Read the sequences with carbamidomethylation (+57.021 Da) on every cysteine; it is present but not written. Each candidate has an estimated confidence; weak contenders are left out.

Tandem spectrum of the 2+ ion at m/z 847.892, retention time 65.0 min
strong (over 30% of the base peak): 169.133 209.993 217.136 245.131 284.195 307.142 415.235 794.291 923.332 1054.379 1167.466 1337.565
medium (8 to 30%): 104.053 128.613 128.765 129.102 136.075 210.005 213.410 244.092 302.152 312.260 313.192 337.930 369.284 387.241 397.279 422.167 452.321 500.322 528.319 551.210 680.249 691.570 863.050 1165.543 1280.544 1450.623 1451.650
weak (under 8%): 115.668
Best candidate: LMLGILMENEEDCK
Assignment confidence: 99%
Other candidates: none
Mods: only the fixed ones
Elemental formula: C70H119N17O25S3
Theoretical neutral mass: 1693.7725 Da
Explained intensity: 74%
Bonds covered: 11 of 13
Protein: Hemicentin-1-like (LOC116297261, A0A6P8I0R0)
Stretches of unproven order: L1-M2, C13-K14
Explained peaks: 104.053 imm M; 129.102 y1-H2O; 217.136 a2; 244.092 int EN; 245.131 b2; 284.195 int LGI; 302.152 int MLG; 307.142 y2; 387.241 a4; 397.279 int LGIL; 415.235 b4; 422.167 y3; 500.322 a5; 528.319 b5; 551.210 y4; 680.249 y5; 794.291 y6; 923.332 y7; 1054.379 y8; 1167.466 y9; 1280.544 y10; 1337.565 y11

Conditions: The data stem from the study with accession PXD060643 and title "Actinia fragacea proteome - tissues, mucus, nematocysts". Species sampled: Actinia fragacea. Conditions of this sample: extract: SDT buffer protein extract, trypsin digest. Proteins were cut into peptides with trypsin. Data acquired on Q Exactive HF.